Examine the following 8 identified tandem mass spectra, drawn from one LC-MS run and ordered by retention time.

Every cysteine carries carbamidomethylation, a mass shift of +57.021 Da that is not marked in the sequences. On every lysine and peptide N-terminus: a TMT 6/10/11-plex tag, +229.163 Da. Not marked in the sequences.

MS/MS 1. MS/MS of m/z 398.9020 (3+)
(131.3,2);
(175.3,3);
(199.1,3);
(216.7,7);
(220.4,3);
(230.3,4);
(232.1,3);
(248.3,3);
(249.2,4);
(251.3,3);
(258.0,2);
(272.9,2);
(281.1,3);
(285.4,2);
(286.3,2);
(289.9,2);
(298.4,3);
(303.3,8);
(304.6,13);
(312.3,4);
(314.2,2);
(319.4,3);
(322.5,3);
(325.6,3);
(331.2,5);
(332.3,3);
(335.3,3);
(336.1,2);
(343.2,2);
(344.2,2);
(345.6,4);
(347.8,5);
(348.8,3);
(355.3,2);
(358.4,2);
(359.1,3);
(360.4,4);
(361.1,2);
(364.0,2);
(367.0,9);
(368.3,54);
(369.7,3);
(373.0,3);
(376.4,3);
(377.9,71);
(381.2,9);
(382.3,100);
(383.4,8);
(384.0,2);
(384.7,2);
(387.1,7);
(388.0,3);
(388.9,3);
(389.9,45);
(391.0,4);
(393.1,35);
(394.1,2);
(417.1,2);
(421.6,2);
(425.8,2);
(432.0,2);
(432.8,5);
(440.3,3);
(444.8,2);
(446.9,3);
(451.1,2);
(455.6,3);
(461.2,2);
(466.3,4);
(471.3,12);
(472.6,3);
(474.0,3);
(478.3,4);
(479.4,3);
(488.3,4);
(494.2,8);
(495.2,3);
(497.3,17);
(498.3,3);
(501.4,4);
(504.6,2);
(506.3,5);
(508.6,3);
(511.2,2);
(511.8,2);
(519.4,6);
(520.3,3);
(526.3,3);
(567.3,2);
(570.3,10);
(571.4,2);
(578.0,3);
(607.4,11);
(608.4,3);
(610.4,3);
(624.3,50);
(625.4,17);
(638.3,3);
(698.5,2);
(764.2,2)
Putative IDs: {"LQVQGHAGR": "99%"}
Theoretical neutral mass: 1193.6832 Da | Protein: Uncharacterized protein (PAPYR_2278, A0ABQ8UQ07) | Protein's organism: Paratrimastix pyriformis | Order not shown by the fragments: L1-Q2, G8-R9
Peak annotations: y2 at 232.1, y3 at 303.3, y4 at 440.3, y5 at 497.3, b2 at 471.3, b3 at 570.3, b4 at 698.5, b5^2 at 377.9, parent-H2O^3 at 393.1, y5 isotope at 498.3, b3 isotope at 571.4

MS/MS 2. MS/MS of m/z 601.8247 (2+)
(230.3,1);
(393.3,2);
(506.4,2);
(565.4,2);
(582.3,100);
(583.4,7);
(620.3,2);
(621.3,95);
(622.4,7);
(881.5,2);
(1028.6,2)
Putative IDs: {"YLDPYFR": "99%"}
Theoretical neutral mass: 1201.6334 Da | Protein: Receptor expression-enhancing protein 5/6 (PAPYR_5862, A0ABQ8UJ66) | Protein's organism: Paratrimastix pyriformis | Order not shown by the fragments: P4-Y5
Peak annotations: y4 at 582.3, b1 at 393.3, b2 at 506.4, b3 at 621.3, b5 at 881.5, b6 at 1028.6, y4 isotope at 583.4, b3 isotope at 622.4

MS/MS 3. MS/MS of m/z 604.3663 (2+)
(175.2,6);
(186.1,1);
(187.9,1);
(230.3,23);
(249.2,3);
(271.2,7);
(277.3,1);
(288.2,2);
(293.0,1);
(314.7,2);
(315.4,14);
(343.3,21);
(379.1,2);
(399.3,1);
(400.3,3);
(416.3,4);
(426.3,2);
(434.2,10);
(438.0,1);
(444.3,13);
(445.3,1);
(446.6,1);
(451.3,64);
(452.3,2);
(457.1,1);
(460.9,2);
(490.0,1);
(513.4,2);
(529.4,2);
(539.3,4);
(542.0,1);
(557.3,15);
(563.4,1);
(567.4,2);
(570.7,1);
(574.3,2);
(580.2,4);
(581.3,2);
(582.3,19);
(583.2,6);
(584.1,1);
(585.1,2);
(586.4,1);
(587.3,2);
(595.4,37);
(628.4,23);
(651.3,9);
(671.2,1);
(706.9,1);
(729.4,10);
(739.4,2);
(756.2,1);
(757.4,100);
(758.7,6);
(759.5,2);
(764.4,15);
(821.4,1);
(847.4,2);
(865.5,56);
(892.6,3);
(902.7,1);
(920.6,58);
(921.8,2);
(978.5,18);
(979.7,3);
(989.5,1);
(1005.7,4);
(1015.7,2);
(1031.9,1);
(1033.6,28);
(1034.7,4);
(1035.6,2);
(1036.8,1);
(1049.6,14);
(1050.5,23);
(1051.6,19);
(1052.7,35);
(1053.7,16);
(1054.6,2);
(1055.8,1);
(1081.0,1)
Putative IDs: {"LTLAEYLR": "99%"}
Theoretical neutral mass: 1206.7175 Da | Protein: Xanthine dehydrogenase (PAPYR_7178, A0ABQ8UI25) | Protein's organism: Paratrimastix pyriformis | Order not shown by the fragments: none
Peak annotations: y1 at 175.2, y2 at 288.2, y3 at 451.3, y4 at 580.2, y5 at 651.3, y6 at 764.4, y7 at 865.5, b1 at 343.3, b2 at 444.3, b3 at 557.3, b4 at 628.4, b5 at 757.4, b6 at 920.6, b7 at 1033.6, y2-NH3 at 271.2, y3-NH3 at 434.2, y7-H2O at 847.4, b3-H2O at 539.3, b5-H2O at 739.4, a1 at 315.4, a2 at 416.3, a3 at 529.4, a5 at 729.4, a6 at 892.6, a7 at 1005.7, parent-H2O^2 at 595.4, b2 isotope at 445.3, y3 isotope at 452.3, y4 isotope at 581.3, b7 isotope at 1034.7

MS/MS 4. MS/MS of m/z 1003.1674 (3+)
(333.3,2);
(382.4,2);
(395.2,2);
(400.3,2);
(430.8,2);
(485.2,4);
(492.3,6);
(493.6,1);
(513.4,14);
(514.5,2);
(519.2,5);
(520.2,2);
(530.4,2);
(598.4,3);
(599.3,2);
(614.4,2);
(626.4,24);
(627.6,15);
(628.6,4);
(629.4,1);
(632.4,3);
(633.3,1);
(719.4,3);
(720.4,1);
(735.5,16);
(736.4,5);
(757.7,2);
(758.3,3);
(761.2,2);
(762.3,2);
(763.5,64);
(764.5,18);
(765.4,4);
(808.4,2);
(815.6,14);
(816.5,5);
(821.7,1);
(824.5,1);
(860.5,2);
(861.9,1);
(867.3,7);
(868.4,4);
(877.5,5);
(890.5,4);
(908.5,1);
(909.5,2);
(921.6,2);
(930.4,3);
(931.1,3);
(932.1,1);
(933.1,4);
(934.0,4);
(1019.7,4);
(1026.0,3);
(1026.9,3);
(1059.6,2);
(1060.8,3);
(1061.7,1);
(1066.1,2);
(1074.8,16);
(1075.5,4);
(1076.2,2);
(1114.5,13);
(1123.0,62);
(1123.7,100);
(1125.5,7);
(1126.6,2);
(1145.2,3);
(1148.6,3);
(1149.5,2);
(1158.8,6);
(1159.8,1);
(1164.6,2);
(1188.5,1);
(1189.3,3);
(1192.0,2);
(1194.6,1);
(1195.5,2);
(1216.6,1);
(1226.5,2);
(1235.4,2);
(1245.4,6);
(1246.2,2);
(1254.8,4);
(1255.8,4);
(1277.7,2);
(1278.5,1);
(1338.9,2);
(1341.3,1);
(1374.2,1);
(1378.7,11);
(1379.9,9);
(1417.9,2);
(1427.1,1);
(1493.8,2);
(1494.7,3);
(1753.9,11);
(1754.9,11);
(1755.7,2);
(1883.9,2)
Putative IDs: {"LGLLHPPPAEPYDTEEEEELWASR": "99%"}
Theoretical neutral mass: 3006.4814 Da | Protein: PH domain-containing protein (PAPYR_4931, A0ABQ8UIS6) | Protein's organism: Paratrimastix pyriformis | Order not shown by the fragments: L1-L3, P8-E10, P11-Y12, A22-R24
Peak annotations: y3 at 333.3, y4 at 519.2, y5 at 632.4, y7 at 890.5, y9 at 1148.6, y10 at 1277.7, y11 at 1378.7, y12 at 1493.8, y14 at 1753.9, y14^2 at 877.5, y17^2 at 1026.0, y18^2 at 1074.8, y19^2 at 1123.0, b3 at 513.4, b4 at 626.4, b5 at 763.5, b6 at 860.5, b6^2 at 430.8, b10 at 1254.8, b13^2 at 815.6, b17^2 at 1059.6, b20^2 at 1245.4, y5-H2O at 614.4, a4 at 598.4, a5 at 735.5, y19-NH3^2 or y19-H2O^2 at 1114.5, b3 isotope at 514.5, y4 isotope at 520.2, y5 isotope at 633.3, b5 isotope at 764.5, y9 isotope at 1149.5, y10 isotope at 1278.5, y12 isotope at 1494.7, y14 isotope at 1754.9

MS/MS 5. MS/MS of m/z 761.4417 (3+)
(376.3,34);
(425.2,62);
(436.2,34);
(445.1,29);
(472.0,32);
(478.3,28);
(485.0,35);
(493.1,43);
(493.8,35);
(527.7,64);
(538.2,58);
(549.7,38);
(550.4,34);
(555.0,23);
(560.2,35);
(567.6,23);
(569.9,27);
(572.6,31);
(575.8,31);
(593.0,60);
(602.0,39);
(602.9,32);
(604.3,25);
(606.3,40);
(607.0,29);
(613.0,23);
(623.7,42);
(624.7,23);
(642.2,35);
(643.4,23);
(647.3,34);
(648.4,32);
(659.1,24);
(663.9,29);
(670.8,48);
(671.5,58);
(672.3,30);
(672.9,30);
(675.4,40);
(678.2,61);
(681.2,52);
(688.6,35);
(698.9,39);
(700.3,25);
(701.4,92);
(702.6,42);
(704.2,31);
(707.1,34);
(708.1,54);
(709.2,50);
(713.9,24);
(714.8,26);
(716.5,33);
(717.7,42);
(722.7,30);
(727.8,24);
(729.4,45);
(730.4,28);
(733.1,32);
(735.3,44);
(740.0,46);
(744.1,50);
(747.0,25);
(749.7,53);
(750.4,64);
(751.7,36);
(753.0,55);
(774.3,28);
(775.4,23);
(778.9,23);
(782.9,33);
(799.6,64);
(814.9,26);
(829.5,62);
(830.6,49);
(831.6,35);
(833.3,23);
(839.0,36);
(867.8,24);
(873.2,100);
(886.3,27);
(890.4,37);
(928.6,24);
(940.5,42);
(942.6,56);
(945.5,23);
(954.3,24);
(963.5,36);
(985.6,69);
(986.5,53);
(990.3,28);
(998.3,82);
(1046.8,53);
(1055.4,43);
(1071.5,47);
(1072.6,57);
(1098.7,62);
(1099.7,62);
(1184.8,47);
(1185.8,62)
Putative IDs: {"QVTLQEGIIELQYIHLR": "99%"}
Theoretical neutral mass: 2281.2997 Da | Protein: Pheromone-regulated membrane protein 10 (PAPYR_5734, A0ABQ8UKQ8) | Protein's organism: Paratrimastix pyriformis | Order not shown by the fragments: Q1-Q5, I9-E10, L16-R17
Peak annotations: y3 at 425.2, y5 at 701.4, y6 at 829.5, y7 at 942.6, y9 at 1184.8, y9^2 at 593.0, y11^2 at 678.2, b5 at 799.6, b6 at 928.6, b7 at 985.6, b8 at 1098.7, b10^2 at 670.8, b11^2 at 727.8, b13^2 at 873.2, b15^2 at 998.3, y16-H2O^2 at 954.3, y5 isotope at 702.6, b7 isotope at 986.5

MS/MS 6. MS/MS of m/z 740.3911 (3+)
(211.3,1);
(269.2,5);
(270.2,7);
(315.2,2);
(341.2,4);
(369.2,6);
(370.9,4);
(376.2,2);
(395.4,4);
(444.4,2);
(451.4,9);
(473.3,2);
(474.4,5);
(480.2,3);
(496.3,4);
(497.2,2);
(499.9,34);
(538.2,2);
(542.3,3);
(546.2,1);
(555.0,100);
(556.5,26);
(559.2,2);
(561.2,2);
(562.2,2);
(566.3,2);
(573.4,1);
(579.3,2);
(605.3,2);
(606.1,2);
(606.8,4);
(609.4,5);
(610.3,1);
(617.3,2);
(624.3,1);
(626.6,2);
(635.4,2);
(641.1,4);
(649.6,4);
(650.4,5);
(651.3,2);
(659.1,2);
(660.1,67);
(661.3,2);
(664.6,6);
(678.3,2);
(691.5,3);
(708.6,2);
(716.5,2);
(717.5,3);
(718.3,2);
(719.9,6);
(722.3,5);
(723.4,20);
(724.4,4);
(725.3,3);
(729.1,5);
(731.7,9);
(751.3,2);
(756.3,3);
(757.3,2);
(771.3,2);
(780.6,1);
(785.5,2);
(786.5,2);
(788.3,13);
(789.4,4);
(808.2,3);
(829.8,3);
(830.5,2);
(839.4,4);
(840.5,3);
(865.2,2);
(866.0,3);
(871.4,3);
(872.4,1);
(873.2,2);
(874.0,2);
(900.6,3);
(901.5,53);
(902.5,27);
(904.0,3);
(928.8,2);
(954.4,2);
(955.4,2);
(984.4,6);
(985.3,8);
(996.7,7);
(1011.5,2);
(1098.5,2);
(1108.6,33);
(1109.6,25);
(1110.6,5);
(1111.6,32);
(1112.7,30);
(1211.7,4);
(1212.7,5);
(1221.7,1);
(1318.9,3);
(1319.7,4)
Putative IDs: {"TIDNDLPLPGDVPTFGYR": "99%"}
Theoretical neutral mass: 2218.1473 Da | Protein: Pyrophosphate--fructose 6-phosphate 1-phosphotransferase (PAPYR_9092, A0ABQ8UDD2) | Protein's organism: Paratrimastix pyriformis | Order not shown by the fragments: T1-D5, D11-T14, F15-R18
Peak annotations: y4 at 542.3, y8 at 954.4, y9 at 1011.5, y10 at 1108.6, y10^2 at 555.0, y12 at 1318.9, y12^2 at 660.1, y13^2 at 716.5, b5 at 788.3, b6 at 901.5, b6^2 at 451.4, b7^2 at 499.9, b8 at 1111.6, b8^2 at 556.5, y6-NH3 at 723.4, b12-H2O^2 at 731.7, y6-NH3 isotope at 724.4, b5 isotope at 789.4, b6 isotope at 902.5, y10 isotope at 1109.6

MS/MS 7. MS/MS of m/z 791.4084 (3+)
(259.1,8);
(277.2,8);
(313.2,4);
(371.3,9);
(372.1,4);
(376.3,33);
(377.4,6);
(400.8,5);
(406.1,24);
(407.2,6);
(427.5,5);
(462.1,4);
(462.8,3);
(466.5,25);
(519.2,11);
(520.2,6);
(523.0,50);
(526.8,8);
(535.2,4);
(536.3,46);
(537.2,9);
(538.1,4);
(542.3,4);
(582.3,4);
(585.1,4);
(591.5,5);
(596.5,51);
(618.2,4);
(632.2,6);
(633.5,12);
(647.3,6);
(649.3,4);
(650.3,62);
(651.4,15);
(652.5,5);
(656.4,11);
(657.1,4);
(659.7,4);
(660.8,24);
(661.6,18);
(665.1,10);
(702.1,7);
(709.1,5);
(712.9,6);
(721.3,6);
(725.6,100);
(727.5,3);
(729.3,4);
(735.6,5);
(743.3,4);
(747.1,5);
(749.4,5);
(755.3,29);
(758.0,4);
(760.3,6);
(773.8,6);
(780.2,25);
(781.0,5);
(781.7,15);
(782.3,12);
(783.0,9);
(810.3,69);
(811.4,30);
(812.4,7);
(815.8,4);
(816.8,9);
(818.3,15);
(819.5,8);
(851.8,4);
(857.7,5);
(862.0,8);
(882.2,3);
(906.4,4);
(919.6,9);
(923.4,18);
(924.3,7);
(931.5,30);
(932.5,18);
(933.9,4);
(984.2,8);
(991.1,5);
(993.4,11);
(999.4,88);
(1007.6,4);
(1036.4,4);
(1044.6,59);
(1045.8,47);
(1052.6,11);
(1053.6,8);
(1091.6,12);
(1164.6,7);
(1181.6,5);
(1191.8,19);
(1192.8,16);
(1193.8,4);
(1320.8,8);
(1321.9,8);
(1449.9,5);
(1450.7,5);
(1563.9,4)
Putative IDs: {"MQESLLLFEELCNCK": "99%"}
Theoretical neutral mass: 2371.1992 Da | Protein: Guanine nucleotide-binding protein alpha-1 subunit (PAPYR_2574, A0ABQ8URP4) | Protein's organism: Paratrimastix pyriformis | Order not shown by the fragments: M1-L5
Peak annotations: y1 at 376.3, y2 at 536.3, y3 at 650.3, y4 at 810.3, y5 at 923.4, y6 at 1052.6, y6^2 at 526.8, y7 at 1181.6, y8^2 at 665.1, y9^2 at 721.3, b5 at 818.3, b6 at 931.5, b6^2 at 466.5, b7 at 1044.6, b7^2 at 523.0, b8 at 1191.8, b8^2 at 596.5, b9 at 1320.8, b9^2 at 660.8, b10 at 1449.9, b10^2 at 725.6, b11^2 at 781.7, b12^2 at 862.0, b14^2 at 999.4, y2-NH3 at 519.2, y5-NH3 at 906.4, y1 isotope at 377.4, y2 isotope at 537.2, y3 isotope at 651.4, y4 isotope at 811.4, b5 isotope at 819.5, y5 isotope at 924.3, b6 isotope at 932.5, b7 isotope at 1045.8, y6 isotope at 1053.6, b8 isotope at 1192.8, b10 isotope at 1450.7

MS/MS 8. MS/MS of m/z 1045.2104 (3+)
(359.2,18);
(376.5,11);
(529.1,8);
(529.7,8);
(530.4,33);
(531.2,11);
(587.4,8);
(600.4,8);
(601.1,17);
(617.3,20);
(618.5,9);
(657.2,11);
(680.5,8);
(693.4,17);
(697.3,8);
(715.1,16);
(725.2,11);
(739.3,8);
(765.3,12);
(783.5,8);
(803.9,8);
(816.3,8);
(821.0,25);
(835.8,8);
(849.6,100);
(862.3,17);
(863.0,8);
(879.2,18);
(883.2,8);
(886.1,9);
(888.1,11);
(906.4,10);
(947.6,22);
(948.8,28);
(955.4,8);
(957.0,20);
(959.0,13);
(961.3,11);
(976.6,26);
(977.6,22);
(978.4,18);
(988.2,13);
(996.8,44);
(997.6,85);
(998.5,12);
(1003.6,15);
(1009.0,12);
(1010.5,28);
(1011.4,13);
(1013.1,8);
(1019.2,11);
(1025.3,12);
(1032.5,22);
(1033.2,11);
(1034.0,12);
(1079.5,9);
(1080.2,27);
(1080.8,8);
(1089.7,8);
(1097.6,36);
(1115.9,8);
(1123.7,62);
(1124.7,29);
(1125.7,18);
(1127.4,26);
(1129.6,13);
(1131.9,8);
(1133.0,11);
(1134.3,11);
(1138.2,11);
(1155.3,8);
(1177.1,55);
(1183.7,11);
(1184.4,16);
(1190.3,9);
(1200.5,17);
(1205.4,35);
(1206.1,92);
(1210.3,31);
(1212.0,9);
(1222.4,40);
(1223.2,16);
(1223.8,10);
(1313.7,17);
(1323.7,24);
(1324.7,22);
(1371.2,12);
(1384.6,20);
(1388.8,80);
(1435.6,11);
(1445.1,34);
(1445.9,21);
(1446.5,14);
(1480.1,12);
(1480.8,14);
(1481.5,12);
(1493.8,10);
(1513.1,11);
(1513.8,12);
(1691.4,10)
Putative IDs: {"GSSPDDQAAAALAQQGLTVFNFENLIAR": "90%"}
Theoretical neutral mass: 3132.6043 Da | Protein: Uncharacterized protein (PAPYR_4001, A0ABQ8UQV8) | Protein's organism: Paratrimastix pyriformis | Order not shown by the fragments: G1-A10, T18-V19, N21-F22, E23-L25, A27-R28
Peak annotations: y3 at 359.2, y8 at 976.6, y9 at 1123.7, y11 at 1323.7, y13 at 1493.8, b10 at 1129.6, b11 at 1200.5, b12 at 1313.7, b13 at 1384.6, b15^2 at 821.0, b16^2 at 849.6, b17^2 at 906.4, b20^2 at 1079.5, b22^2 at 1210.3, b26^2 at 1445.1, y6-H2O at 697.3, b18-H2O^2 at 947.6, y23-H2O^2 or y10 at 1222.4, y9 isotope at 1124.7, y11 isotope at 1324.7

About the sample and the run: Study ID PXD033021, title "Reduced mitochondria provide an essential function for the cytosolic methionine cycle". The biological source of the sample is Paratrimastix pyriformis. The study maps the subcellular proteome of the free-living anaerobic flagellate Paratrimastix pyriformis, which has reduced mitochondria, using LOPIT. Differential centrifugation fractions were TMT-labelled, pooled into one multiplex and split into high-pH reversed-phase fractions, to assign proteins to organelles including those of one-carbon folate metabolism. The sample: material: cells; tmt channels: differential centrifugation subcellular fractions (LOPIT). The proteins had been digested by trypsin. These are CID spectra acquired on Orbitrap Fusion. Low-resolution MS/MS; allow 0.5 m/z on fragment masses.